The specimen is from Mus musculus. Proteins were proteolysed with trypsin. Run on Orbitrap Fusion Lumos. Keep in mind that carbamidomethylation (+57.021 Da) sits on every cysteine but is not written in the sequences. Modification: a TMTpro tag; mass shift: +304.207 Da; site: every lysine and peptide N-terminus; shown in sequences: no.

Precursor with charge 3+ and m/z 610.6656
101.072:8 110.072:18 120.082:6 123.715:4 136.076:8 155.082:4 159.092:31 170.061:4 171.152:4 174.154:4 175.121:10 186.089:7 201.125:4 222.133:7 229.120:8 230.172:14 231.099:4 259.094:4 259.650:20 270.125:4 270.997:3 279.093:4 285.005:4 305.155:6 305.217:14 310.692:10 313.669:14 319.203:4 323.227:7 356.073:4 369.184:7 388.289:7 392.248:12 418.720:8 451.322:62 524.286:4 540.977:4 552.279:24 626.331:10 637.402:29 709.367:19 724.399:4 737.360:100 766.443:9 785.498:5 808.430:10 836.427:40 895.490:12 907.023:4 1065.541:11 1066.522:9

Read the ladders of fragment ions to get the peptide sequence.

At charge 3+, a precursor m/z of 610.6656 gives a neutral mass of 1828.975 Da.

Reading from the C-terminal end, the y series starts at water plus a proton (19.018):
y1 451.322: +432.304 = K(+304.21)
y2 637.402: +186.080 = W
y3 766.443: +129.041 = E
y4 895.490: +129.047 = E
Remaining mass between the last y ion and MH+: 934.49 = unidentified residues

Beginning at a proton (1.007), read the b ions from the N-terminus:
b1 392.248: +391.241 = S with the terminal +304.21
b2 552.279: +160.031 = C(+57.02)
b4 737.360: +185.081 = a gap, perhaps A + N, or G + Q
b5 836.427: +99.067 = V

Given the precursor mass, the b ion at 836.427 and the y ion at 895.490 break bonds that are 99.07 apart: V

Sequence with mass gaps: SC<185.081>VVEEWK.

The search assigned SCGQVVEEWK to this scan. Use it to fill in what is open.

185.081 = GQ (calculated 185.080)
Peptide mass: 1828.964 Da (calculated).

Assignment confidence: 0.99
Identified fragments: y1 (451.32); y2 (637.40); y2++ (319.20); y3 (766.44); y4 (895.49); b1 (392.25); b2 (552.28); b4 (737.36); b5 (836.43); y2-NH3++ (310.69); a2 (524.29); a4 (709.37); a5 (808.43); int(GQ) (186.09); int(VE-CO) (201.13); int(VE) (229.12); int(EE-CO) (231.10); int(EE) (259.09); imm(Q) (101.07); imm(W) (159.09); whole tag (305.22)